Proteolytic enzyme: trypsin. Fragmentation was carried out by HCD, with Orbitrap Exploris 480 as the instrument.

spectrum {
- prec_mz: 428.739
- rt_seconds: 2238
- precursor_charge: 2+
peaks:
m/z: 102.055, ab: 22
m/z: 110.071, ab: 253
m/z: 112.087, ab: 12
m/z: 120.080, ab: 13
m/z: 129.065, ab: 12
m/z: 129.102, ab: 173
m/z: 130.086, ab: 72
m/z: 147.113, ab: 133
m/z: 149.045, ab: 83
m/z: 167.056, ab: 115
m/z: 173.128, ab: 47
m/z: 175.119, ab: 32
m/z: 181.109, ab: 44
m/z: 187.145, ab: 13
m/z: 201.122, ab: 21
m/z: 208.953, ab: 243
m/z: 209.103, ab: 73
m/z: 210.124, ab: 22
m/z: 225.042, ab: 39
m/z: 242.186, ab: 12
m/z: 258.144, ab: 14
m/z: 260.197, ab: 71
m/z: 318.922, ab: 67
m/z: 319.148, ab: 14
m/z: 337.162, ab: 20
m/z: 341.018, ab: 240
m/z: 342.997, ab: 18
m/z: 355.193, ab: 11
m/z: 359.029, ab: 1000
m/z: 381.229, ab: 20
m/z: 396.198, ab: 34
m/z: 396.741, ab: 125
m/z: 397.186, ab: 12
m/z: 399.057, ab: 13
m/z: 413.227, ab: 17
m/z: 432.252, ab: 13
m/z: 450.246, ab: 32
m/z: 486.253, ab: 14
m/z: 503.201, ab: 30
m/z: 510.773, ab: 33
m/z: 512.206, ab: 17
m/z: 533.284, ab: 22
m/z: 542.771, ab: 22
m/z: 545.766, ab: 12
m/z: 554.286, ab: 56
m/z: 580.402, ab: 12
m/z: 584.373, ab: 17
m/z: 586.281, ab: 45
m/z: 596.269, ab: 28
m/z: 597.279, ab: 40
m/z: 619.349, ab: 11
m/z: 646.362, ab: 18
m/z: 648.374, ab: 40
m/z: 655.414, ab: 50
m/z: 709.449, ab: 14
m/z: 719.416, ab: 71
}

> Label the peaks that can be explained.
imm. H 110.071
y1-18 129.102
y1-17 130.086
y1 147.113
a2 181.109
b2 209.103
y2-18 242.186
y2 260.197
b3-18 319.148
b3 337.162
parent-64^2 396.741
b4 450.246
b5-64 533.284
y5-64 584.373
b5 597.279
y5 648.374
y6-64 655.414
y6 719.416

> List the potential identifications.
HAQLM[Oxidation]LK
How sure: very high

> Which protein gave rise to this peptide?
HTH-type transcriptional regulator TtuA (pRL120410, Q1M453, Rhizobium johnstonii), residues 69 to 75; the same sequence is also encoded elsewhere (other genes: 2).

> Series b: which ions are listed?
b2, b3, b4 and b5.

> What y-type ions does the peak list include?
y1, y2, y5 and y6.

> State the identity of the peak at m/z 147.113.
m/z 147.113 is due to y1, that is, the last residue (K), charge 1+.